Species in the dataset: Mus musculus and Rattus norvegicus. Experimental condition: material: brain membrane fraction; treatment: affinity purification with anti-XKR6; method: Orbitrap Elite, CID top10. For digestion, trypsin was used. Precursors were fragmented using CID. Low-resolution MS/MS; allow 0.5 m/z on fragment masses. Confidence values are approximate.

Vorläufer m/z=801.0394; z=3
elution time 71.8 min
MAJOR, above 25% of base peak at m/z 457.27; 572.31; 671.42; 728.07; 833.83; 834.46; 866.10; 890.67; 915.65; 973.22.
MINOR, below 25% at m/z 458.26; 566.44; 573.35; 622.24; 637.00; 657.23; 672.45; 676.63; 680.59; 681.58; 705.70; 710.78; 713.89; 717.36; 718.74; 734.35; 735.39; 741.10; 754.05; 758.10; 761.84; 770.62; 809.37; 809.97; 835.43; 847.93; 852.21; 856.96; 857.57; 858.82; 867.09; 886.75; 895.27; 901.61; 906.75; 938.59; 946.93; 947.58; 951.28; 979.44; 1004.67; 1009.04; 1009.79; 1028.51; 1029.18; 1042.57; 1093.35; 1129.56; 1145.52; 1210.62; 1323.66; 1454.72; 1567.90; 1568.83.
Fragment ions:
ion	m/z
y4	457.27
y5 +D	572.31
y6 +V	671.42
y7 +Y	834.46
y8 +L	947.58
y9 +G	1004.67
y11²⁺ +HM	637.00
y12²⁺ +S	680.59
y13²⁺ +F	754.05
y14²⁺ +C[Carbamidomethyl]	833.83
y15²⁺ +L	890.67
y16²⁺ +L	946.93
y17²⁺ +Y	1028.51
y18²⁺ +E	1093.35
b5	622.24
b8 +LC[Carbamidomethyl]F	1042.57
b9 +S	1129.56
b12 +HMG	1454.72
b12²⁺	728.07
b14²⁺ +LY	866.10
b15²⁺ +V	915.65
b16²⁺ +D	973.22
b6-H2O	717.36
b14-H2O²⁺	856.96
y4+i	458.26
y5+i	573.35
y6+i	672.45
y7+i	835.43
Plausible peptides:
* SEEYLLC[Carbamidomethyl]FSHMGLYVDPQGR [0.99]
Modifications: carbamidomethylation on C7 | Elemental formula: C106H157N27O33S2 | Share of listed intensity explained: 76% | Cleavages seen: 14 of 19